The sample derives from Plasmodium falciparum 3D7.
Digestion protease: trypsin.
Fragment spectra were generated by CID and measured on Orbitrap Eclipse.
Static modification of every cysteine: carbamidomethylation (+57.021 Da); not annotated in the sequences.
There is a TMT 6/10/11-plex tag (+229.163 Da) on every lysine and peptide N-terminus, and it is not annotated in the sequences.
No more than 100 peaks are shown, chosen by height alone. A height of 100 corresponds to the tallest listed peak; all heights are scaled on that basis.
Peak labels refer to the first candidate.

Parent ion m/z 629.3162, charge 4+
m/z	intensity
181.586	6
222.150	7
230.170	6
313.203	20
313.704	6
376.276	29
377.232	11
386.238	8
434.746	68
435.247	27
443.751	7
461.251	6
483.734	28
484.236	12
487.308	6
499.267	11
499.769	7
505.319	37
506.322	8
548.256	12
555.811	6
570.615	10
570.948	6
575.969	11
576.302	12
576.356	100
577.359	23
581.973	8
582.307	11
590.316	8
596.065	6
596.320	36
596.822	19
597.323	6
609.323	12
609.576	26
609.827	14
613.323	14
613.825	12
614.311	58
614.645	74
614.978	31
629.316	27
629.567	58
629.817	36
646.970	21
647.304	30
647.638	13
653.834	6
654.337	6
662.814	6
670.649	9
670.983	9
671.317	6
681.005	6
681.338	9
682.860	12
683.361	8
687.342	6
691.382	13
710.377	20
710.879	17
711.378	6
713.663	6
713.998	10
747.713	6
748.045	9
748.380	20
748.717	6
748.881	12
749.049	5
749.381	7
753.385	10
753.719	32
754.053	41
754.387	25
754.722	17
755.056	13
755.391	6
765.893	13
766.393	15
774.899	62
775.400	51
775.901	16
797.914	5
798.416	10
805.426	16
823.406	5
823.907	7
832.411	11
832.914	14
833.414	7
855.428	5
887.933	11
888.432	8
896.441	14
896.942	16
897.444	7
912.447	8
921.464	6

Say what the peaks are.
b2 2+ = 222.150, cleaved tag = 230.170, b4-H3PO4 2+ = 313.203, b4-H3PO4 2+ isotope = 313.704, y1 = 376.276, b5-H3PO4 2+ = 377.232, b6-H3PO4 2+ = 434.746, b6-H3PO4 2+ isotope = 435.247, b6 2+ = 483.734, b6 2+ isotope = 484.236, y2-H2O = 487.308, b7-H3PO4 2+ = 499.267, b7-H3PO4 2+ isotope = 499.769, y2 = 505.319, y2 isotope = 506.322, b7 2+ = 548.256, b8-H3PO4 2+ = 555.811, b12 3+ = 570.615, b12 3+ isotope = 570.948, y3 = 576.356, y3 isotope = 577.359, y8 2+ = 596.320, y8 2+ isotope = 596.822, y8 2+ 2nd isotope = 597.323, b9-H3PO4 2+ = 613.323, b9-H3PO4 2+ isotope = 613.825, prec 4+ = 629.316, prec 4+ isotope = 629.567, prec 4+ 2nd isotope = 629.817, b14 3+ = 646.970, b14 3+ isotope = 647.304, b14 3+ 2nd isotope = 647.638, y9 2+ = 653.834, y9 2+ isotope = 654.337, b15 3+ = 670.649, b15 3+ isotope = 670.983, b15 3+ 2nd isotope = 671.317, y4 = 691.382, y10 2+ = 710.377, y10 2+ isotope = 710.879, y10 2+ 2nd isotope = 711.378, b16 3+ = 713.663, b16 3+ isotope = 713.998, y11-H2O 2+ = 765.893, y11-H2O 2+ isotope = 766.393, y11 2+ = 774.899, y11 2+ isotope = 775.400, y11 2+ 2nd isotope = 775.901, y5 = 805.426, y12-H2O 2+ = 823.406, y12-H2O 2+ isotope = 823.907, y12 2+ = 832.411, y12 2+ isotope = 832.914, y12 2+ 2nd isotope = 833.414, y13-NH3 2+ = 887.933, y13-NH3 2+ isotope = 888.432, y13 2+ = 896.441, y13 2+ isotope = 896.942, y13 2+ 2nd isotope = 897.444

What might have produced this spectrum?
GRLS(ph)QDEIDRMVNDAEK
Certainty: 0.99

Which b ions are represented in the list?
b2, b6, b7, b12, b14, b15 and b16.

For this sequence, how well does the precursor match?
Theoretical m/z = 629.3161, thus error = +0.2 ppm.

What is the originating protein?
Heat shock 70 kDa protein (P11144), residues 521 to 537 (shared; other genes: 2).